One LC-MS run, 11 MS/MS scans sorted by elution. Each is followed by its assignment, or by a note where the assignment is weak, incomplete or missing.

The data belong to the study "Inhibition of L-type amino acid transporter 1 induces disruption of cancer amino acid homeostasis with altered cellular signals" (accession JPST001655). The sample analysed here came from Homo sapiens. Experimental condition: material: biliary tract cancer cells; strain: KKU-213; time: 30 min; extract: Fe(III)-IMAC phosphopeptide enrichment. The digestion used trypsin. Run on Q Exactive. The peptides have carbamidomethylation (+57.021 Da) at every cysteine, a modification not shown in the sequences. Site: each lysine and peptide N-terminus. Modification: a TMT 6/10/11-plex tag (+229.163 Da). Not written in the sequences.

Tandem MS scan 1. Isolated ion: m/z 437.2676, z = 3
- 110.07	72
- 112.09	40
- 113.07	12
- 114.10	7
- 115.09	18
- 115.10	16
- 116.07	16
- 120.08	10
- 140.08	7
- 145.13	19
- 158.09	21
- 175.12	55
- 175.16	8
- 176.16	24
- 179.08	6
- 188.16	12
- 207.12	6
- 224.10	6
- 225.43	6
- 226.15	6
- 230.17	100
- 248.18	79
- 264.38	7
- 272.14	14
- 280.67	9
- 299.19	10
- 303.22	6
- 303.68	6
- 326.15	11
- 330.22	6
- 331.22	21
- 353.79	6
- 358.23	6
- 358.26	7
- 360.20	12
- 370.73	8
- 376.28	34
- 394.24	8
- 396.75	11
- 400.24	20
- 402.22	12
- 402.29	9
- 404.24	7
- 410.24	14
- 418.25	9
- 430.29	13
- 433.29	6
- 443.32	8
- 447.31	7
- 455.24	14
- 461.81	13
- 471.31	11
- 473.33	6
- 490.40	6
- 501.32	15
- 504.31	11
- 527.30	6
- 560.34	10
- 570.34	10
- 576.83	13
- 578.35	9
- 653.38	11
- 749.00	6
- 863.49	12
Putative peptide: TVART[Dehydrated]PLGQR
Chance of being right: 90%
Bond coverage: 8 of 9; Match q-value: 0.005; Source protein: Serine/arginine repetitive matrix protein 2 (SRRM2, Q9UQ35)
Fragment ions: {"112.09": "imm. R-NH3", "158.09": "y1-NH3", "175.12": "y1", "230.17": "tag ion", "303.22": "a1", "331.22": "b1", "360.20": "y3", "370.73": "b5^2", "402.29": "a2", "430.29": "b2", "473.33": "a3", "501.32": "b3", "504.31": "b8^2", "570.34": "y5", "653.38": "y6", "863.49": "y8-NH3"}

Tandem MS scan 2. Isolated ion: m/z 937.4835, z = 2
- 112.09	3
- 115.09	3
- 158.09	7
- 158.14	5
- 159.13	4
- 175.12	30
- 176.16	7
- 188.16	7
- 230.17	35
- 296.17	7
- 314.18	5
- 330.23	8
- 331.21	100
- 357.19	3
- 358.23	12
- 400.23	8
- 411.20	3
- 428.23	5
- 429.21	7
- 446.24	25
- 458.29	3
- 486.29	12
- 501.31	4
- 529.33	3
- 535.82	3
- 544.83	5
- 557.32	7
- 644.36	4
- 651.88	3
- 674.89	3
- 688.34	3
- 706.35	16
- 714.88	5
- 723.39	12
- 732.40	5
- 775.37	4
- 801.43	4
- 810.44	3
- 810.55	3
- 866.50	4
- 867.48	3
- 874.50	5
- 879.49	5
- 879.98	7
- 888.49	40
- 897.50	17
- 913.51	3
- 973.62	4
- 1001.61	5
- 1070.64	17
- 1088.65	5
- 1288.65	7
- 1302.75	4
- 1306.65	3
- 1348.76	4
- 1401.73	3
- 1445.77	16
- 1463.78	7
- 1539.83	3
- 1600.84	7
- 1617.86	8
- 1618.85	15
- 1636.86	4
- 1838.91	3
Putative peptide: QQASKSPY[Phospho]N[Deamidated]GVR
Chance of being right: 90%
Bond coverage: 9 of 11; Source protein: Cyclin-L1 (CCNL1, Q9UK58)
Fragment ions: {"112.09": "imm. R-NH3", "158.09": "y1-NH3", "175.12": "y1", "230.17": "tag ion", "314.18": "y3-NH3", "330.23": "a1", "331.21": "y3", "358.23": "b1", "428.23": "y4-H2O", "429.21": "y4-NH3", "446.24": "y4", "458.29": "a2", "486.29": "b2", "529.33": "a3", "535.82": "b6-H2O^2", "544.83": "b6^2", "557.32": "b3", "644.36": "b4", "706.35": "b8-NH3^2", "888.49": "prec-H3PO4^2", "973.62": "a5", "1001.61": "b5", "1070.64": "b6-H2O", "1088.65": "b6"}

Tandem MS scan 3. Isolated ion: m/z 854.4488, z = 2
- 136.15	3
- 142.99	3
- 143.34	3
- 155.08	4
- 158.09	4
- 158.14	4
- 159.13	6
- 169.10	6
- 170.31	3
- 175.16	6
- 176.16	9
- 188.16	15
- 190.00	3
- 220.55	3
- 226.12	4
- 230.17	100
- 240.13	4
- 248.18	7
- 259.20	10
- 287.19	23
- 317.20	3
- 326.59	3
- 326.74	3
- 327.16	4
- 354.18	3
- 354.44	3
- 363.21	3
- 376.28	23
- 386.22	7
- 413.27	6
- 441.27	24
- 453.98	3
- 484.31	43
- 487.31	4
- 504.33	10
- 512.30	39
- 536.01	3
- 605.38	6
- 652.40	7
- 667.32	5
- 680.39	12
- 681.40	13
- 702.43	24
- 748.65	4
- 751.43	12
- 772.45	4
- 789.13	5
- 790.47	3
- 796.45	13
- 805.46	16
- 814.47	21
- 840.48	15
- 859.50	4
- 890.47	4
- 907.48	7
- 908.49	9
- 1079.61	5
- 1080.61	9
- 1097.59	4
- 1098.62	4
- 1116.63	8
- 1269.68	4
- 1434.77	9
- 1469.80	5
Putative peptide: GPGAPAASS[Phospho]PTQK selected as M+1
Chance of being right: 85%
Runners-up: GPGAPAAS[Phospho]SPTQK selected as M+1 15%
Same sequence; the site is what is uncertain.
Bond coverage: 9 of 12; Source protein: Beta/gamma crystallin domain-containing protein 2 (CRYBG2, Q8N1P7)
Fragment ions, taking the likeliest candidate: {"226.12": "int. PGA", "230.17": "tag ion", "240.13": "int. APA", "259.20": "a1", "287.19": "b1", "327.16": "int. PTQ", "376.28": "y1", "413.27": "a3", "441.27": "b3", "484.31": "a4", "487.31": "y2-NH3", "504.33": "y2", "512.30": "b4", "605.38": "y3", "652.40": "a6", "680.39": "b6", "681.40": "b6+i", "702.43": "y4", "751.43": "b7", "907.48": "b9-H3PO4", "908.49": "b9-H3PO4+i"}

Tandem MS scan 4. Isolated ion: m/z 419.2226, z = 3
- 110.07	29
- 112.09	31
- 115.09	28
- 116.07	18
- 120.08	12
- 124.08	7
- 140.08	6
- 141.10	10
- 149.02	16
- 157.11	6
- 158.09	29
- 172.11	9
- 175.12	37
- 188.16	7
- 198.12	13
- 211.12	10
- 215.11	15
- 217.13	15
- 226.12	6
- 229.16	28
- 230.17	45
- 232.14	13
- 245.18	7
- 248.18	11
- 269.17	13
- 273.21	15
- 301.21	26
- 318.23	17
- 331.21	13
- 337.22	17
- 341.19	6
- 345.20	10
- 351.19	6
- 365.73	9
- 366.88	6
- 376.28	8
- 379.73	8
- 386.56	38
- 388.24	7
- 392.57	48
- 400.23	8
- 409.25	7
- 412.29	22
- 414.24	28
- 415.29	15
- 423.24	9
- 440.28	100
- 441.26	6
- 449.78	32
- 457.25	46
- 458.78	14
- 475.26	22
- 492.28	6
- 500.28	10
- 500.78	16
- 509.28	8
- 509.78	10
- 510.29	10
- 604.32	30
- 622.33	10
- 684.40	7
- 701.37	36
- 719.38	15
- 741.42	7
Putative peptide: ARPFGS[Phospho]VGR
Chance of being right: 99%
Bond coverage: 6 of 8; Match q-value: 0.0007; Source protein: Centrosomal protein of 170 kDa protein B (CEP170B, Q9Y4F5)
Fragment ions: {"112.09": "imm. R-NH3", "120.08": "imm. F", "157.11": "y1-H2O", "158.09": "y1-NH3", "175.12": "y1", "215.11": "y2-NH3", "229.16": "b2^2", "230.17": "tag ion", "232.14": "y2", "269.17": "b3-NH3^2", "273.21": "a1", "301.21": "b1", "331.21": "y3", "351.19": "y7-H3PO4^2", "379.73": "b5^2", "386.56": "prec-H3PO4^3", "400.23": "y4-H3PO4", "414.24": "b6-H3PO4^2", "440.28": "b2-NH3", "457.25": "y5-H3PO4", "492.28": "b8-H3PO4^2", "604.32": "y6-H3PO4", "684.40": "b4-NH3", "701.37": "y7-H3PO4", "741.42": "b5-NH3"}

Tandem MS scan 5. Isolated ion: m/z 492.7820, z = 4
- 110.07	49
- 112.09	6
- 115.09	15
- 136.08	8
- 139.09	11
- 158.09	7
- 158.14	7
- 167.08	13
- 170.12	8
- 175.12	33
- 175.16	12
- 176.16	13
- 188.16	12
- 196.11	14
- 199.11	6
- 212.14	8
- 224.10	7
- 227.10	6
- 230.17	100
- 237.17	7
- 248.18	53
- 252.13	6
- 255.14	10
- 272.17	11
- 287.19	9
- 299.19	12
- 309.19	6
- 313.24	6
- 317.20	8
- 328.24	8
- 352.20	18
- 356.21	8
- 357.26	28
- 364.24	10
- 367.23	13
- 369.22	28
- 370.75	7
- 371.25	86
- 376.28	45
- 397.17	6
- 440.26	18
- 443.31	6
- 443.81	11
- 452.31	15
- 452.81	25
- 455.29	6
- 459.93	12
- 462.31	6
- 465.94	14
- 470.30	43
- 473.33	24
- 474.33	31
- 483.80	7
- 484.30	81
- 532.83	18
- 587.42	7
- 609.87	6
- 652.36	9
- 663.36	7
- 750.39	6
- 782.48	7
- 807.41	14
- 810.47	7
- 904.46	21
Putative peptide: GPKPEPPGSGS[Dehydrated]PAPPR
Chance of being right: 65%
Runners-up: GPKPEPPGS[Dehydrated]GSPAPPR 20%
Same sequence; the site is what is uncertain.
Source protein: G patch domain-containing protein 8 (GPATCH8, Q9UKJ3)
Fragment ions, taking the likeliest candidate: {"112.09": "imm. R-NH3", "158.09": "y1-NH3", "175.12": "y1", "224.10": "int. GS[Dehydrated]P", "230.17": "tag ion", "252.13": "int. PPG", "255.14": "y2-NH3", "272.17": "y2", "287.19": "b1", "352.20": "y3-NH3", "369.22": "y3", "371.25": "b3^2", "440.26": "y4", "484.30": "b5^2", "532.83": "b6^2", "609.87": "b8^2", "663.36": "y7", "750.39": "y8", "807.41": "y9", "904.46": "y10"}

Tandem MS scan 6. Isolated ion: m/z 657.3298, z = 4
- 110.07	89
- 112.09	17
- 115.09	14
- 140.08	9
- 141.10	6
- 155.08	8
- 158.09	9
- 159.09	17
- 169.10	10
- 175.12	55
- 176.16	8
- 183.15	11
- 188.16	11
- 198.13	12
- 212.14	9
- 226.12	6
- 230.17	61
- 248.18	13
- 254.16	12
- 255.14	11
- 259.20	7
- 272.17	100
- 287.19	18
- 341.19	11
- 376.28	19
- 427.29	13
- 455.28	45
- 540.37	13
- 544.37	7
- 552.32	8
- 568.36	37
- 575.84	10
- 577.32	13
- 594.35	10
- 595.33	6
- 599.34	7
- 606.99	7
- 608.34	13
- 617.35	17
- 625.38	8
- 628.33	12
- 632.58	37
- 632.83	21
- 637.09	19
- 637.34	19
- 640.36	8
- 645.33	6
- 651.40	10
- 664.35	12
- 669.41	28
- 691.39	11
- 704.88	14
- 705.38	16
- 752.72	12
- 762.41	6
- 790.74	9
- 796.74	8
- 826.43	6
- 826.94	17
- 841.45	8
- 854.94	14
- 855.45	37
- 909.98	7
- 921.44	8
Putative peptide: GPALTPIRDEEWGGHSPRS[Phospho]PR selected as M+2
Chance of being right: 90%
Runners-up: GPALTPIRDEEWGGHS[Phospho]PRSPR selected as M+2 5%
Same sequence; the site is what is uncertain.
Bond coverage: 11 of 20; Source protein: Lipolysis-stimulated lipoprotein receptor (LSR, Q86X29)
Fragment ions, taking the likeliest candidate: {"110.07": "imm. H", "112.09": "imm. R-NH3", "141.10": "int. PA-CO", "158.09": "y1-NH3", "159.09": "imm. W", "169.10": "int. PA", "175.12": "y1", "230.17": "tag ion", "254.16": "y2-H2O", "255.14": "y2-NH3", "259.20": "a1", "272.17": "y2", "287.19": "b1", "341.19": "y3-H3PO4", "427.29": "a3", "455.28": "b3", "540.37": "a4", "568.36": "b4", "575.84": "b9^2", "594.35": "y5-H3PO4", "640.36": "b10^2", "651.40": "b5-H2O", "669.41": "b5", "704.88": "b11^2", "705.38": "b11^2+i", "826.43": "b13^2", "826.94": "b13^2+i", "854.94": "b14^2", "855.45": "b14^2+i"}

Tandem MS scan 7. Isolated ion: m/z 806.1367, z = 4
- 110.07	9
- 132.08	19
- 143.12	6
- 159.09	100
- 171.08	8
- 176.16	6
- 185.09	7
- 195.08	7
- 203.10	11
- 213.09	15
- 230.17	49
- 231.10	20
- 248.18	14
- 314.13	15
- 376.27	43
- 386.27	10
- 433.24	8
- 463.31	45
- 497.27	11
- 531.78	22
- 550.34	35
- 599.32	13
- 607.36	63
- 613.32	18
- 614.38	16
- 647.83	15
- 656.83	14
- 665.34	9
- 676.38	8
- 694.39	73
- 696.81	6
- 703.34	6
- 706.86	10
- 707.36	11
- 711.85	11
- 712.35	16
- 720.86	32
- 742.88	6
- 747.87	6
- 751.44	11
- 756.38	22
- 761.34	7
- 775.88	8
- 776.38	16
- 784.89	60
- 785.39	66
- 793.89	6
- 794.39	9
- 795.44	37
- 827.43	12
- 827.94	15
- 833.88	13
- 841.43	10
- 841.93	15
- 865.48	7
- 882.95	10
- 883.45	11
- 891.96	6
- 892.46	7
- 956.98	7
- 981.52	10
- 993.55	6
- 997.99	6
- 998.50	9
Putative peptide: RVEHNQS[Phospho]YSQAGITETEWTSGSSK selected as M+1
Chance of being right: 98%
Bond coverage: 13 of 23; Source protein: Lamina-associated polypeptide 2, isoforms beta/gamma (TMPO, P42167)
Fragment ions: {"110.07": "imm. H", "159.09": "imm. W", "203.10": "int. TE-CO", "213.09": "int. TE-H2O", "230.17": "tag ion", "231.10": "int. TE", "376.27": "y1", "386.27": "b1", "433.24": "b5^2", "463.31": "y2", "497.27": "b6^2", "531.78": "b7-H3PO4^2", "550.34": "y3", "607.36": "y4", "613.32": "b8-H3PO4^2", "614.38": "b3", "656.83": "b9-H3PO4^2", "676.38": "y5-H2O", "694.39": "y5", "696.81": "b9-H2O^2", "720.86": "b10-H3PO4^2", "751.44": "b4", "756.38": "b11-H3PO4^2", "784.89": "b12-H3PO4^2", "785.39": "b12-H3PO4^2+i", "795.44": "y6", "833.88": "b12^2", "841.43": "b13-H3PO4^2", "841.93": "b13-H3PO4^2+i", "865.48": "b5", "891.96": "b14-H3PO4^2", "892.46": "b14-H3PO4^2+i", "981.52": "y7", "993.55": "b6"}

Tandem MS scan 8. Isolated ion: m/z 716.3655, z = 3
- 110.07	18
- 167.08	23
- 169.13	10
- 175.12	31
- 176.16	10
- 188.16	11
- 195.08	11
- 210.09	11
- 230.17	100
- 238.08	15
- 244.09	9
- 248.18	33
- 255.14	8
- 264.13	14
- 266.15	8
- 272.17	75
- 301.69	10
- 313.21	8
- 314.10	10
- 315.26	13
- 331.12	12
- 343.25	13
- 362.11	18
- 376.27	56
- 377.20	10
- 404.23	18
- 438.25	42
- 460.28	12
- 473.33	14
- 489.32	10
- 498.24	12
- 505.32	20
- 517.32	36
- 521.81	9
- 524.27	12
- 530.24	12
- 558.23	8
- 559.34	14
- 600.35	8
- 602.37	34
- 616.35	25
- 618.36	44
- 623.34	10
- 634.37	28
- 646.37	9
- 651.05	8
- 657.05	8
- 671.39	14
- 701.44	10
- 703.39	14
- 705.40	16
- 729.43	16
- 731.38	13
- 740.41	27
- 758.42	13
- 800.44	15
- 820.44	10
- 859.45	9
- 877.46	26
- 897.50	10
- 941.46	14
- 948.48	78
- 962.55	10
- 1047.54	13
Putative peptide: SSITSQDVLMSS[Phospho]PEK
Chance of being right: 90%
Runners-up: SSITSQDVLMS[Phospho]SPEK 10%
Same sequence; the site is what is uncertain.
Bond coverage: 9 of 14; Source protein: Disks large-associated protein 5 (DLGAP5, Q15398)
Fragment ions, taking the likeliest candidate: {"230.17": "tag ion", "301.69": "y3^2", "331.12": "int. SQD", "376.27": "y1", "404.23": "b2", "489.32": "a3", "505.32": "y2", "517.32": "b3", "600.35": "b4-H2O", "602.37": "y3", "618.36": "b4", "671.39": "y4-H3PO4", "705.40": "b5", "758.42": "y5-H3PO4", "948.48": "b7", "1047.54": "b8"}

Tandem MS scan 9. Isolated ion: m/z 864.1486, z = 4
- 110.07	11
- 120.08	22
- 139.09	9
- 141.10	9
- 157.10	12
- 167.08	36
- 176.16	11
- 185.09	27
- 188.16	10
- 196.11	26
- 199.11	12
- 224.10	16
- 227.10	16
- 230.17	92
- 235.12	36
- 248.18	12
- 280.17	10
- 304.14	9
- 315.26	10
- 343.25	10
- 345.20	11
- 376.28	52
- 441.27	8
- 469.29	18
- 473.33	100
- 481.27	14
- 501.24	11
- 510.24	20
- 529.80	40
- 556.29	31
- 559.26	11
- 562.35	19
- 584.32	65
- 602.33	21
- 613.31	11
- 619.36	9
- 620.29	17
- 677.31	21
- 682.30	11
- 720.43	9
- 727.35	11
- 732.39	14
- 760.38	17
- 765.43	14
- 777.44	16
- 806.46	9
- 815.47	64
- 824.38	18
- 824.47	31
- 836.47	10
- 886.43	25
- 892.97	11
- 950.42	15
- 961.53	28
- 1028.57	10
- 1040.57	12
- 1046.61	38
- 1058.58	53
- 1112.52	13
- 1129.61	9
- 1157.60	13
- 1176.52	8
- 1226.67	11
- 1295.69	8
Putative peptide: M[Oxidation]QN[Deamidated]GFGS[Phospho]PEPS[Phospho]LPGTPHSPAPPSGGTWK
Chance of being right: 85%
Bond coverage: 11 of 27; Source protein: Zinc finger protein 687 (ZNF687, Q8N1G0)
Fragment ions: {"110.07": "imm. H", "120.08": "imm. F", "230.17": "tag ion", "376.28": "y1", "441.27": "b2-CH4SO", "481.27": "y7^2", "529.80": "y8^2", "556.29": "b3-CH4SO", "562.35": "y2", "613.31": "b4-CH4SO", "620.29": "b3", "677.31": "b4", "720.43": "y4", "760.38": "b5-CH4SO", "777.44": "y5", "824.38": "b5", "892.97": "y16-H2O^2", "950.42": "b7-H3PO4", "961.53": "y7", "1040.57": "y8-H2O", "1058.58": "y8", "1129.61": "y9", "1176.52": "b9-H3PO4", "1226.67": "y10", "1295.69": "y11-H2O"}

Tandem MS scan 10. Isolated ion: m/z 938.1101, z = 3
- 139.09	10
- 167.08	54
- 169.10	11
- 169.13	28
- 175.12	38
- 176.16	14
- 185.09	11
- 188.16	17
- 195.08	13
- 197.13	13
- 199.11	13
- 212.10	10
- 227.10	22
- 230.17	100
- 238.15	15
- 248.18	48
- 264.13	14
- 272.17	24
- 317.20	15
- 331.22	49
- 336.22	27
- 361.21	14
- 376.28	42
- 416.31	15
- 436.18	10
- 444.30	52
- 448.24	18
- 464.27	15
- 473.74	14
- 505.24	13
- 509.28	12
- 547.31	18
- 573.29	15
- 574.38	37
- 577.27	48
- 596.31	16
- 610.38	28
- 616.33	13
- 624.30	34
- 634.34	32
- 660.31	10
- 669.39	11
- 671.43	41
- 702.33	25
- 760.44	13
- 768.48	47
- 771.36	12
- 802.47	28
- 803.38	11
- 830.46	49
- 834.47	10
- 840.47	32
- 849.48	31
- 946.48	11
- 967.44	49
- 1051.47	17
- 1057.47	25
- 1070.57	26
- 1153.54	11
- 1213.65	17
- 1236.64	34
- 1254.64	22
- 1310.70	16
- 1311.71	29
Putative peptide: SFCPGGTDSVS[Phospho]PPPSVITQENLGR selected as M+1
Chance of being right: 50%
Runners-up: SFCPGGTDS[Phospho]VSPPPSVITQENLGR selected as M+1 20%
Same sequence; the site is what is uncertain.
Fragment ions, taking the likeliest candidate: {"175.12": "y1", "230.17": "tag ion", "317.20": "b1", "464.27": "b2", "596.31": "a3", "624.30": "b3", "1051.47": "b8", "1213.65": "y11", "1310.70": "y12", "1311.71": "y12+i"}

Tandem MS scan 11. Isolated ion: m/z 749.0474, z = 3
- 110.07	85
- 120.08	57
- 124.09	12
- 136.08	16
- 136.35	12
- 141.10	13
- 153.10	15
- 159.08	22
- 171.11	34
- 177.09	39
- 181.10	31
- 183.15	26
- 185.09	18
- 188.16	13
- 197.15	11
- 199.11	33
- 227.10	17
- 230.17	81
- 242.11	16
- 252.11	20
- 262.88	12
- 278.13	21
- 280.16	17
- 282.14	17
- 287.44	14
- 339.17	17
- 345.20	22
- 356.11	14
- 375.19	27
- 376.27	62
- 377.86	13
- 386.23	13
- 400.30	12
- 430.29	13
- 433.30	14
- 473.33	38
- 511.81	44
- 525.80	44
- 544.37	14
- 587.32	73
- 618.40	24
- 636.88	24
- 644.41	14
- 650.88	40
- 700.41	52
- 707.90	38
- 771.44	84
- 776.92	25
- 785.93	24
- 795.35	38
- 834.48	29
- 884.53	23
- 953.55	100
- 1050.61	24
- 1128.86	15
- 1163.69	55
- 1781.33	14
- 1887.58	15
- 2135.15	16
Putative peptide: DLELALS[Phospho]PIHNSSALPTTG
Chance of being right: 99%
Bond coverage: 8 of 18; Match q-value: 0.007; Source protein: Serine/threonine-protein kinase greatwall (MASTL, Q96GX5)
Fragment ions: {"110.07": "imm. H", "159.08": "y2-H2O", "171.11": "int. PT-CO", "177.09": "y2", "181.10": "int. PT-H2O", "199.11": "int. PT", "230.17": "tag ion", "252.11": "int. HN", "278.13": "y3", "345.20": "b1", "375.19": "y4", "430.29": "a2", "587.32": "b3", "650.88": "b10-H3PO4^2", "700.41": "b4", "707.90": "b11-H3PO4^2", "771.44": "b5", "884.53": "b6", "953.55": "b7-H3PO4", "1050.61": "b8-H3PO4", "1163.69": "b9-H3PO4"}